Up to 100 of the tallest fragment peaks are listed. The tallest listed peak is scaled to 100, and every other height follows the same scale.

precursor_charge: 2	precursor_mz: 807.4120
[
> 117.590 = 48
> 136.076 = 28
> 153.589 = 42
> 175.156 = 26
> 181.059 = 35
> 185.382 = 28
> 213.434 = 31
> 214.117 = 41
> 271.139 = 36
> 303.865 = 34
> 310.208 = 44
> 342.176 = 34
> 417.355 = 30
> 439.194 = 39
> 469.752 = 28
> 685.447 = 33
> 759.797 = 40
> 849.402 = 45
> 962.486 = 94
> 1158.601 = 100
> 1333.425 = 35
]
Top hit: AGVNNPVLMLDEVDK 0.90
Elemental formula: C69H116N18O24S | Precursor mass error: -2.2 ppm | Matched intensity: 40% | Cleavages seen: 4 of 14 | Residues the ladder does not order: A1-N4, P6-V7, M9-K15
What each peak is: 271.139 [int(GVN)] | 342.176 [b4] | 439.194 [b5-NH3] | 849.402 [y7] | 962.486 [y8] | 1158.601 [y10]

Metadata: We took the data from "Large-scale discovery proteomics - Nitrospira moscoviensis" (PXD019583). Species sampled: Nitrospira moscoviensis. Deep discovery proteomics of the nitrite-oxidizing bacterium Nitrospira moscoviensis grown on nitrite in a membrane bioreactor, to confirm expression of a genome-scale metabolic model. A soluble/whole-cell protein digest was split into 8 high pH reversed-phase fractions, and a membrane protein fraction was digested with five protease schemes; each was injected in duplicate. Sample details: run type: fraction series; strain: M-1; genome: NZ_CP011801.1; material: cells; medium: NOB mineral salts medium with nitrite; setting: membrane bioreactor, steady state; extract: soluble protein fraction, high pH reversed-phase fractionated; fraction: high pH fraction 3. Enzymatic digestion was performed using trypsin. The peptides were measured on Q Exactive.